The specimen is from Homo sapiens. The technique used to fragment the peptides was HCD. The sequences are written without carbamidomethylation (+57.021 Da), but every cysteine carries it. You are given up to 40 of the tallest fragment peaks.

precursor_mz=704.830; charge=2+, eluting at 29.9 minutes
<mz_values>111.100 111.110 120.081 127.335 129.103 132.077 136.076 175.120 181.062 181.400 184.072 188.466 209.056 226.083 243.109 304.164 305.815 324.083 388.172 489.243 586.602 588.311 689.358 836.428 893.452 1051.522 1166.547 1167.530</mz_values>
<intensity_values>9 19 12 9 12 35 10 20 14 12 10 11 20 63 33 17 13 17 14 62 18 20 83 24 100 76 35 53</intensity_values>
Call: NQDGTGFTVANER
Posterior probability: 99%
Also possible: n/a
Elemental formula: C57H89N19O23
Monoisotopic mass: 1407.6379 Da
Matched intensity: 66%
Backbone bonds with an ion: 9 of 12
Species: Homo sapiens
Peak assignments: 175.120: y1; 304.164: y2; 489.243: y4; 588.311: y5; 689.358: y6; 836.428: y7; 893.452: y8; 1051.522: y10; 1166.547: y11; 243.109: b2; 226.083: b2-NH3; 120.081: immonium F